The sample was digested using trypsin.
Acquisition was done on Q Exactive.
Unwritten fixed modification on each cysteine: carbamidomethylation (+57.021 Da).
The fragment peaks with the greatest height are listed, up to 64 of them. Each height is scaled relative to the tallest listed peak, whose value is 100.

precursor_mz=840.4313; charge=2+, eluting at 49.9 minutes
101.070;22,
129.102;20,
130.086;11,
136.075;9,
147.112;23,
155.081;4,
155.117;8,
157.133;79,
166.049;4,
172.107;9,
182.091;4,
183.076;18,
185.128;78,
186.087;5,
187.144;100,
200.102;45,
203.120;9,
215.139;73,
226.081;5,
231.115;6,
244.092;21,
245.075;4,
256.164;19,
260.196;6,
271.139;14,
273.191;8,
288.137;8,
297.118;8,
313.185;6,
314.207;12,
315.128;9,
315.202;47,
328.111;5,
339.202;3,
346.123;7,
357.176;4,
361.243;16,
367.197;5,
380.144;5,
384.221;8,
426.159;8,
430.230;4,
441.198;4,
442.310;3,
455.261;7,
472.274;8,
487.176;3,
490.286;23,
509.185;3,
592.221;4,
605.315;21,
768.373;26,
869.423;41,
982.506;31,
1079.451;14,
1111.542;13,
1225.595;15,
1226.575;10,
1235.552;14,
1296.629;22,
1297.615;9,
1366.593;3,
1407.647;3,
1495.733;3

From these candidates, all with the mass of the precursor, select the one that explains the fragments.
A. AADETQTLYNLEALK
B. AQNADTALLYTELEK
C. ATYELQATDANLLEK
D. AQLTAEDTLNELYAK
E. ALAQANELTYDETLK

Choice E (ALAQANELTYDETLK). b and y ions matched: 2 for A, 2 for B, 1 for C, 3 for D and 16 for E.

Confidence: near certain
Marked peaks:
mz,ion
101.07,Q immonium
129.10,y1-H2O
130.09,y1-NH3
136.08,Y immonium
147.11,y1
157.13,a2
172.11,internal-AQ-CO
185.13,b2
186.09,internal-AN
200.10,internal-AQ
226.08,internal-NE-H2O
244.09,internal-NE
245.08,internal-DE
256.16,b3
260.20,y2
271.14,internal-AQA
297.12,internal-ANE-H2O
313.19,internal-LAQ
315.13,internal-ANE
328.11,internal-DET-H2O
346.12,internal-DET
357.18,internal-NEL
361.24,y3
367.20,b4-NH3
380.14,internal-TYD
384.22,b4
455.26,b5
472.27,y4-H2O
490.29,y4
509.19,internal-TYDE
605.32,y5
768.37,y6
869.42,y7
982.51,y8
1111.54,y9
1225.60,y10
1296.63,y11
1407.65,y12-NH3
1495.73,y13
Likely also present: TIVMGVNENEYDPAK, 2+, precursor 840.40. Ions: b2 215.14, b3 314.21, y3 315.20, y4 430.23, y11 1235.55, y12 1366.59